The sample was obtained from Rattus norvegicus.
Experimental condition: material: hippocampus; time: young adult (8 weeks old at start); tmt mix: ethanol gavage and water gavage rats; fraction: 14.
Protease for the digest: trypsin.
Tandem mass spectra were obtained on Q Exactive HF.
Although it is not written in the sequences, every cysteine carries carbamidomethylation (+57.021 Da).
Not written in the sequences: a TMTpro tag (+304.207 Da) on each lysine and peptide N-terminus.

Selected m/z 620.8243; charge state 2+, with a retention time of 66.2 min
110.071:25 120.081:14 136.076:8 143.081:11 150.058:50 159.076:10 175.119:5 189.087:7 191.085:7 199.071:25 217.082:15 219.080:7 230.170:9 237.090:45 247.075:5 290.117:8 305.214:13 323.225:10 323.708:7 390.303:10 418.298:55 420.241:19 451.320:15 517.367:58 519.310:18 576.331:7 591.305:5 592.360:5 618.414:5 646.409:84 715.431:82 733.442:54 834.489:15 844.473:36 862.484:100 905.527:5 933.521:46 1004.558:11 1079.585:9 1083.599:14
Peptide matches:
#1 IVESEAASM - 99%
Modifications: only the fixed ones
Formula: C46[13C]7H90N10[15N]2O19S
Calculated mass: 1239.6341 Da
Precursor error: -0.1 ppm
Explained intensity: 81%
Bond coverage: 8 of 8
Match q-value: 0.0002
Taxon: Rattus norvegicus
Measured neutral mass: 1239.634 Da
Order taken from the database: none
Fragment matches:
110.071 25 ?
120.081 14 ?
136.076 8 ?
143.081 11 int. AA
150.058 50 y1
159.076 10 int. AS
175.119 5 ?
189.087 7 int. ES-CO
191.085 7 ?
199.071 25 int. ES-H2O
217.082 15 int. ES
219.080 7 y2-H2O
230.170 9 ?
237.090 45 y2
247.075 5 ?
290.117 8 y3-H2O
305.214 13 tag ion
323.225 10 ?
323.708 7 ?
390.303 10 a1
418.298 55 b1
420.241 19 ?
451.320 15 ?
517.367 58 b2
519.310 18 ?
576.331 7 ?
591.305 5 ?
592.360 5 ?
618.414 5 a3
646.409 84 b3
715.431 82 b4-H2O
733.442 54 b4
834.489 15 a5
844.473 36 b5-H2O
862.484 100 b5
905.527 5 a6
933.521 46 b6
1004.558 11 b7
1079.585 9 ?
1083.599 14 ?